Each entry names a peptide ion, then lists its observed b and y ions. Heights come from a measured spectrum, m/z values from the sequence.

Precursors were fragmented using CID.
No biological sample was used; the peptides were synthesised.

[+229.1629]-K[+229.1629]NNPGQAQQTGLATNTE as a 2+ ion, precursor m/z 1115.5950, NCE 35
m/z=1766.991 intensity=3 assignment=b13
m/z=1695.954 intensity=4 assignment=b12
m/z=1582.870 intensity=2 assignment=b11
m/z=1525.849 intensity=5 assignment=b10
m/z=1424.801 intensity=12 assignment=b9
m/z=1415.676 intensity=9 assignment=y14
m/z=1318.623 intensity=1 assignment=y13
m/z=1296.742 intensity=16 assignment=b8
m/z=1168.684 intensity=16 assignment=b7
m/z=1133.543 intensity=1 assignment=y11
m/z=1097.647 intensity=25 assignment=b6
m/z=1062.506 intensity=4 assignment=y10
m/z=1042.068 intensity=3 assignment=b16^2
m/z=969.588 intensity=12 assignment=b5
m/z=934.448 intensity=43 assignment=y9
m/z=912.567 intensity=12 assignment=b4
m/z=883.999 intensity=100 assignment=b13^2
m/z=848.481 intensity=83 assignment=b12^2
m/z=815.514 intensity=66 assignment=b3
m/z=806.389 intensity=3 assignment=y8
m/z=791.939 intensity=44 assignment=b11^2
m/z=763.428 intensity=29 assignment=b10^2
m/z=712.904 intensity=11 assignment=b9^2
m/z=705.341 intensity=4 assignment=y7
m/z=701.471 intensity=13 assignment=b2
m/z=648.875 intensity=16 assignment=b8^2
m/z=648.320 intensity=3 assignment=y6
m/z=587.428 intensity=10 assignment=b1
m/z=535.236 intensity=3 assignment=y5

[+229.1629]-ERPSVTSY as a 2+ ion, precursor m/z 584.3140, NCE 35
m/z=986.547 intensity=11 assignment=b7
m/z=899.515 intensity=21 assignment=b6
m/z=809.415 intensity=21 assignment=y7
m/z=798.467 intensity=19 assignment=b5
m/z=699.399 intensity=4 assignment=b4
m/z=653.314 intensity=19 assignment=y6
m/z=612.367 intensity=2 assignment=b3
m/z=556.261 intensity=12 assignment=y5
m/z=515.314 intensity=36 assignment=b2
m/z=493.777 intensity=100 assignment=b7^2
m/z=469.229 intensity=5 assignment=y4
m/z=450.261 intensity=43 assignment=b6^2
m/z=405.211 intensity=2 assignment=y7^2
m/z=399.737 intensity=12 assignment=b5^2
m/z=370.161 intensity=9 assignment=y3
m/z=359.213 intensity=21 assignment=b1
m/z=350.203 intensity=33 assignment=b4^2
m/z=269.113 intensity=28 assignment=y2
m/z=182.081 intensity=16 assignment=y1

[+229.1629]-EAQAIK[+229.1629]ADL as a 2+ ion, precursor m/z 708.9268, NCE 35
m/z=1170.725 intensity=2 assignment=b7
m/z=1058.641 intensity=6 assignment=y8
m/z=987.604 intensity=4 assignment=y7
m/z=859.545 intensity=4 assignment=y6
m/z=788.508 intensity=3 assignment=y5
m/z=742.430 intensity=3 assignment=b5
m/z=675.424 intensity=6 assignment=y4
m/z=643.379 intensity=100 assignment=b8^2
m/z=629.346 intensity=9 assignment=b4
m/z=585.866 intensity=13 assignment=b7^2
m/z=558.308 intensity=5 assignment=b3
m/z=550.347 intensity=8 assignment=b6^2
m/z=529.824 intensity=2 assignment=y8^2
m/z=494.305 intensity=3 assignment=y7^2
m/z=430.250 intensity=3 assignment=b2
m/z=359.213 intensity=4 assignment=b1
m/z=247.129 intensity=1 assignment=y2

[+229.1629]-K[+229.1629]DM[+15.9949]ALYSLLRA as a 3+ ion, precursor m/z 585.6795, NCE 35
m/z=1053.576 intensity=12 assignment=y9
m/z=906.541 intensity=5 assignment=y8
m/z=835.504 intensity=5 assignment=y7
m/z=755.441 intensity=8 assignment=b9^2
m/z=722.420 intensity=12 assignment=y6
m/z=698.899 intensity=12 assignment=b8^2
m/z=642.357 intensity=6 assignment=b7^2
m/z=598.841 intensity=6 assignment=b6^2
m/z=559.356 intensity=8 assignment=y5
m/z=527.292 intensity=3 assignment=y9^2
m/z=517.309 intensity=9 assignment=b5^2
m/z=472.324 intensity=5 assignment=y4
m/z=460.767 intensity=5 assignment=b4^2
m/z=425.249 intensity=3 assignment=b3^2
m/z=359.240 intensity=2 assignment=y3
m/z=351.731 intensity=100 assignment=b2^2
m/z=294.218 intensity=4 assignment=b1^2
m/z=280.182 intensity=4 assignment=y5^2

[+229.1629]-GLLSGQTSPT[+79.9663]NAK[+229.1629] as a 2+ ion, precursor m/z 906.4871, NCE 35
m/z=1436.698 intensity=26 assignment=b12
m/z=1412.698 intensity=7 assignment=y11
m/z=1365.661 intensity=2 assignment=b11
m/z=1299.614 intensity=15 assignment=y10
m/z=1251.618 intensity=6 assignment=b10
m/z=1212.582 intensity=13 assignment=y9
m/z=1155.561 intensity=1 assignment=y8
m/z=1070.604 intensity=9 assignment=b9
m/z=1027.502 intensity=14 assignment=y7
m/z=973.552 intensity=77 assignment=b8
m/z=926.455 intensity=7 assignment=y6
m/z=886.520 intensity=35 assignment=b7
m/z=839.423 intensity=81 assignment=y5
m/z=785.472 intensity=40 assignment=b6
m/z=742.370 intensity=24 assignment=y4
m/z=706.853 intensity=13 assignment=y11^2
m/z=657.413 intensity=18 assignment=b5
m/z=650.311 intensity=3 assignment=y10^2
m/z=606.795 intensity=2 assignment=y9^2
m/z=600.392 intensity=25 assignment=b4
m/z=578.284 intensity=2 assignment=y8^2
m/z=561.356 intensity=100 assignment=y3
m/z=514.255 intensity=12 assignment=y7^2
m/z=513.360 intensity=28 assignment=b3
m/z=463.731 intensity=1 assignment=y6^2
m/z=447.313 intensity=31 assignment=y2
m/z=400.276 intensity=24 assignment=b2
m/z=376.276 intensity=61 assignment=y1
m/z=287.192 intensity=5 assignment=b1

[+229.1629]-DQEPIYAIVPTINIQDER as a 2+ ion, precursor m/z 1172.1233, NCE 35
m/z=1999.049 intensity=3 assignment=y17
m/z=1870.991 intensity=3 assignment=y16
m/z=1797.000 intensity=1 assignment=b14
m/z=1741.948 intensity=33 assignment=y15
m/z=1683.916 intensity=1 assignment=b13
m/z=1644.896 intensity=2 assignment=y14
m/z=1569.873 intensity=2 assignment=b12
m/z=1531.812 intensity=14 assignment=y13
m/z=1456.788 intensity=1 assignment=b11
m/z=1368.748 intensity=20 assignment=y12
m/z=1297.711 intensity=16 assignment=y11
m/z=1258.688 intensity=61 assignment=b9
m/z=1184.627 intensity=25 assignment=y10
m/z=1159.620 intensity=21 assignment=b8
m/z=1085.559 intensity=100 assignment=y9
m/z=1046.536 intensity=38 assignment=b7
m/z=988.506 intensity=3 assignment=y8
m/z=975.498 intensity=26 assignment=b6
m/z=887.458 intensity=4 assignment=y7
m/z=871.478 intensity=1 assignment=y15^2
m/z=812.435 intensity=17 assignment=b5
m/z=774.374 intensity=8 assignment=y6
m/z=699.351 intensity=6 assignment=b4
m/z=660.331 intensity=2 assignment=y5
m/z=602.298 intensity=34 assignment=b3
m/z=547.247 intensity=2 assignment=y4
m/z=473.256 intensity=9 assignment=b2
m/z=345.197 intensity=3 assignment=b1

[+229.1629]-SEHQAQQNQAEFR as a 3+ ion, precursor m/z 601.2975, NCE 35
m/z=1091.523 intensity=12 assignment=y9
m/z=1020.486 intensity=14 assignment=y8
m/z=910.458 intensity=3 assignment=b6
m/z=892.427 intensity=22 assignment=y7
m/z=814.387 intensity=4 assignment=b12^2
m/z=782.399 intensity=8 assignment=b5
m/z=764.369 intensity=21 assignment=y6
m/z=740.853 intensity=38 assignment=b11^2
m/z=711.362 intensity=8 assignment=b4
m/z=678.824 intensity=4 assignment=y11^2
m/z=676.331 intensity=7 assignment=b10^2
m/z=650.326 intensity=9 assignment=y5
m/z=640.813 intensity=11 assignment=b9^2
m/z=610.294 intensity=4 assignment=y10^2
m/z=583.304 intensity=100 assignment=b3
m/z=576.783 intensity=15 assignment=b8^2
m/z=546.265 intensity=3 assignment=y9^2
m/z=522.267 intensity=19 assignment=y4
m/z=519.762 intensity=24 assignment=b7^2
m/z=510.746 intensity=5 assignment=y8^2
m/z=455.733 intensity=29 assignment=b6^2
m/z=451.230 intensity=10 assignment=y3
m/z=446.245 intensity=11 assignment=b2
m/z=391.703 intensity=27 assignment=b5^2
m/z=382.688 intensity=6 assignment=y6^2
m/z=356.185 intensity=45 assignment=b4^2
m/z=322.187 intensity=23 assignment=y2
m/z=292.156 intensity=7 assignment=b3^2
m/z=175.119 intensity=3 assignment=y1

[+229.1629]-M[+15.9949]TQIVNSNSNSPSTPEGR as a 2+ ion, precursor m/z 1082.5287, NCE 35
m/z=1932.917 intensity=7 assignment=b16
m/z=1787.852 intensity=25 assignment=y17
m/z=1706.822 intensity=21 assignment=b14
m/z=1686.804 intensity=18 assignment=y16
m/z=1605.774 intensity=7 assignment=b13
m/z=1558.746 intensity=25 assignment=y15
m/z=1445.661 intensity=75 assignment=y14
m/z=1421.689 intensity=36 assignment=b11
m/z=1346.593 intensity=89 assignment=y13
m/z=1334.657 intensity=18 assignment=b10
m/z=1232.550 intensity=39 assignment=y12
m/z=1220.614 intensity=11 assignment=b9
m/z=1145.518 intensity=21 assignment=y11
m/z=1133.582 intensity=11 assignment=b8
m/z=1031.475 intensity=25 assignment=y10
m/z=1019.539 intensity=21 assignment=b7
m/z=944.443 intensity=14 assignment=y9
m/z=932.507 intensity=21 assignment=b6
m/z=830.400 intensity=39 assignment=y8
m/z=818.464 intensity=39 assignment=b5
m/z=743.368 intensity=100 assignment=y7
m/z=719.396 intensity=29 assignment=b4
m/z=646.315 intensity=7 assignment=y6
m/z=606.312 intensity=18 assignment=b3
m/z=559.283 intensity=14 assignment=y5
m/z=478.253 intensity=7 assignment=b2
m/z=458.236 intensity=50 assignment=y4
m/z=377.206 intensity=7 assignment=b1